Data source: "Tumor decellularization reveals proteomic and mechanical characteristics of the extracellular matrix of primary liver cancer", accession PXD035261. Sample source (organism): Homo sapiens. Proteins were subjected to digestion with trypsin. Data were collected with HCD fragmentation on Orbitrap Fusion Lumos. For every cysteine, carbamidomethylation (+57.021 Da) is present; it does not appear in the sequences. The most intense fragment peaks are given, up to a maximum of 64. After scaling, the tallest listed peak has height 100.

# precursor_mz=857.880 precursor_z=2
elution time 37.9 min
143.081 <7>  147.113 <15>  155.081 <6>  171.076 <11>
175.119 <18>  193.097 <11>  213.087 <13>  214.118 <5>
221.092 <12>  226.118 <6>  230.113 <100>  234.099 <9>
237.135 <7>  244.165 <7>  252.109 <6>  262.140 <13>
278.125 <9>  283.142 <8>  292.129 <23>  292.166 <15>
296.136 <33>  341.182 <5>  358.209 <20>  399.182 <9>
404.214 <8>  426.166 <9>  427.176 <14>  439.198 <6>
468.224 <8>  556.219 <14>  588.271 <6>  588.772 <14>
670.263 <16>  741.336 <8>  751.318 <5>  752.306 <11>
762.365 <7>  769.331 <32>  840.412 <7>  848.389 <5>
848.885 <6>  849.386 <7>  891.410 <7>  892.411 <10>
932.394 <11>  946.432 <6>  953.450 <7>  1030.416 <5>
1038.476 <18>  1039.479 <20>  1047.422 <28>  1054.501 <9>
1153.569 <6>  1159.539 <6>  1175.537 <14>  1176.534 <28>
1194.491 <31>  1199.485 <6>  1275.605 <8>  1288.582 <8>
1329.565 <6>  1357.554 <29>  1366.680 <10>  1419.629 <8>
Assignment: GTHMENVYDFYKPN [almost certain, 99%]
Mods: none
Calculated monoisotopic mass: 1713.7457 Da
Bond coverage: 10 of 13
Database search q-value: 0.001
Taxon: Homo sapiens
Observed mass: 1713.745 Da
Peptide ends: one end was not made by the enzyme
Order taken from the database: G1-H3, P13-N14
Matched peaks: 230.11 is y(2), 358.21 is y(3), 946.43 is y(7), 1159.54 is y(9), 1288.58 is y(10), 1419.63 is y(11), 296.14 is b(3), 427.18 is b(4), 556.22 is b(5), 670.26 is b(6), 769.33 is b(7), 932.39 is b(8), 1047.42 is b(9), 1194.49 is b(10), 1357.55 is b(11), 213.09 is y(2)-NH3, 341.18 is y(3)-NH3, 278.13 is b(3)-H2O, 751.32 is b(7)-H2O, 752.31 is b(7)-NH3, 399.18 is a(4), 741.34 is a(7), 1329.57 is a(11), 214.12 is internal-NV, 292.17 is internal-YK, 426.17 is internal-YDF